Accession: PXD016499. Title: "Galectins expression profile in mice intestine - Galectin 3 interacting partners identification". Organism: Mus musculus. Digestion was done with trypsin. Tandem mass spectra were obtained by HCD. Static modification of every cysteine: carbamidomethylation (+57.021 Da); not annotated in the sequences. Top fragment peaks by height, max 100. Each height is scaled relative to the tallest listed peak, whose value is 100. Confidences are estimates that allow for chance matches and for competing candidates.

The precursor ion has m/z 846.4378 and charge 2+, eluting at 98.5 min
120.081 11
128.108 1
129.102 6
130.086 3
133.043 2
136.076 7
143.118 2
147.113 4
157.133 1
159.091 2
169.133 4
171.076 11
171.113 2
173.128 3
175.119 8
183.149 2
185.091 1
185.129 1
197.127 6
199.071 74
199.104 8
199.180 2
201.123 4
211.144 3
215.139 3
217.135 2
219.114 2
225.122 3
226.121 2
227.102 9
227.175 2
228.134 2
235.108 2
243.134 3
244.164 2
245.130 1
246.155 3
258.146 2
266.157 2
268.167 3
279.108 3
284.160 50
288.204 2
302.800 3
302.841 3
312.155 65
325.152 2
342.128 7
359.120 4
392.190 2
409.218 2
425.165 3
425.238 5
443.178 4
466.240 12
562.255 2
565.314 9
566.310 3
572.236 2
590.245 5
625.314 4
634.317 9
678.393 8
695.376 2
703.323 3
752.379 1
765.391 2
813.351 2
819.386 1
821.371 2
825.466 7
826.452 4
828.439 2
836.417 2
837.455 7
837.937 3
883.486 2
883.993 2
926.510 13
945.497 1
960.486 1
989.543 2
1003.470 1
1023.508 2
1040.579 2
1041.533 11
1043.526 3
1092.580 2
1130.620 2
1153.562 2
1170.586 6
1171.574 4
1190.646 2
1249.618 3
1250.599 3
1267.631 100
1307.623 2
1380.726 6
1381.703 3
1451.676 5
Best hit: (+26)-DGLLPEDTFIVGYAR
Est. probability: 85%
Also possible: another sequence or form (prob. 15%)
Error: +2.6 ppm
Explained intensity: 74%
Cleavages seen: 13 of 14
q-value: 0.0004
Protein match: Glucose-6-phosphate 1-dehydrogenase X (G6pdx, Q00612)
Protein's organism: Mus musculus
Precursor neutral mass: 1690.861 Da
Stretches of unproven order: D1-G2
Fragment ions: 120.081 = Imm-F, 136.076 = Imm-Y, 143.118 = internal GL-28, 171.076 = a2, 171.113 = internal GL, 175.119 = y1, 183.149 = internal LP-28, 199.071 = b2, 199.180 = internal LL-28, 211.144 = internal LP, 227.102 = internal PE, 227.175 = internal LL, 235.108 = internal YA, 246.155 = y2, 284.160 = a3, 312.155 = b3, 342.128 = internal PED, 392.190 = y3-17, 409.218 = y3, 425.238 = b4, 443.178 = internal PEDT, 466.240 = y4, 565.314 = y5, 590.245 = internal PEDTF, 625.314 = y11-18^2+, 634.317 = y11^2+, 678.393 = y6, 825.466 = y7, 926.510 = y8, 1041.533 = y9, 1153.562 = y10-17, 1170.586 = y10, 1249.618 = y11-18, 1250.599 = y11-17, 1267.631 = y11, 1380.726 = y12